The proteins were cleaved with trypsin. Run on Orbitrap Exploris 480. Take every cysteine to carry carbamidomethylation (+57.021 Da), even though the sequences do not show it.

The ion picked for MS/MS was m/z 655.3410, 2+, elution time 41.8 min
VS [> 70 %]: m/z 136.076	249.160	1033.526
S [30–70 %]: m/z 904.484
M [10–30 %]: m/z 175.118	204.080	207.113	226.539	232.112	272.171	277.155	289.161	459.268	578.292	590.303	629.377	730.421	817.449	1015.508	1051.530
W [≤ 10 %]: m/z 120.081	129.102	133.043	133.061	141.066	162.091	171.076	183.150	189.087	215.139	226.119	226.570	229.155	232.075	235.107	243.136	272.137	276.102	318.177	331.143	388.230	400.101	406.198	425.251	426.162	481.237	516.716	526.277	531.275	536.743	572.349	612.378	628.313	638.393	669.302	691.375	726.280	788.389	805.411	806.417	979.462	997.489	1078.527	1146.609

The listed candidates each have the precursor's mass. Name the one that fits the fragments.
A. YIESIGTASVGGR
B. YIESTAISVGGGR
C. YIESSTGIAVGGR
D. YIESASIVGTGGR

It's C: YIESSTGIAVGGR. Matched b and y fragment ions: 10 for A, 9 for B, 14 for C and 9 for D.

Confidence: 99%
Peak assignments: imm(Y) 136.08, ST-H2O internal 171.08, y1 175.12, ST internal 189.09, a2 249.16, y3-NH3 272.14, b2 277.16, y3 289.16, y4 388.23, b3 406.20, y5 459.27, y6 572.35, y7 629.38, y8 730.42, y9 817.45, y10 904.48, y11-H2O 1015.51, y11 1033.53, b11 1078.53, y12 1146.61